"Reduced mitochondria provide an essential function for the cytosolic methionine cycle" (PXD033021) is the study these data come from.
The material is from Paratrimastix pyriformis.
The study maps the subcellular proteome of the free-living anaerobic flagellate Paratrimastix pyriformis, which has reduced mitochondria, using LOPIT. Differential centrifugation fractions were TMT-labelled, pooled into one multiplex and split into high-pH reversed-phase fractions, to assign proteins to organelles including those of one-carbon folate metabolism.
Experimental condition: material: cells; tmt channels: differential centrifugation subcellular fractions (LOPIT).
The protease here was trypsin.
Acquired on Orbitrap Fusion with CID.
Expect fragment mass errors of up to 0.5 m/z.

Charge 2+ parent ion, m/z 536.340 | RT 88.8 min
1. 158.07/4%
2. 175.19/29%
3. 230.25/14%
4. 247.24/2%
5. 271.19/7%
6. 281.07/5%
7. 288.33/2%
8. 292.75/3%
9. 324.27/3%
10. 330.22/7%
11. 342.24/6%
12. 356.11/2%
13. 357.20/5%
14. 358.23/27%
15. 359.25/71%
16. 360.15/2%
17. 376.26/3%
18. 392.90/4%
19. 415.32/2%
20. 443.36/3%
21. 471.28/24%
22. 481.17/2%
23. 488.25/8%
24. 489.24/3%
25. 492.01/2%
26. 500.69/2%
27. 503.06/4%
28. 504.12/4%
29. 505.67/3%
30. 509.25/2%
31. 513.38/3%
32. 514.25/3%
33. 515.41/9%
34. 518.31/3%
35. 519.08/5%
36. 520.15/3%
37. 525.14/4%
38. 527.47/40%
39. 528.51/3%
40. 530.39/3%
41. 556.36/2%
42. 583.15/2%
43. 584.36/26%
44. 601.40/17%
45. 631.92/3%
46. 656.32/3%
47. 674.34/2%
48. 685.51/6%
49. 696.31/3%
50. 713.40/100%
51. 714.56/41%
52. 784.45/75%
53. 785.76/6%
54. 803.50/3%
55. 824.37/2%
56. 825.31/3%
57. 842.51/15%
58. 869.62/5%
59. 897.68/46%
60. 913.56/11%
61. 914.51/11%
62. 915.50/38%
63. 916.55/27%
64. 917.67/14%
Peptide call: (+229.16)-QLLEAIR, 80%; alternatively (+229.16)-QLLEALR, 15%
Peaks accounted for, taking the likeliest candidate: b4 = 713.40, b5 = 784.45, y3 = 359.25, b6 = 897.68, parent-H2O(2+) = 527.47, y1 = 175.19, b1 = 358.23, b3 = 584.36, b2 = 471.28, y5 = 601.40, y4 = 488.25, y2-NH3 = 271.19, a1 = 330.22, y3-NH3 = 342.24, y1-NH3 = 158.07, y4 isotope = 489.24, a2 = 443.36, y3 isotope = 360.15, a3 = 556.36, y2 = 288.33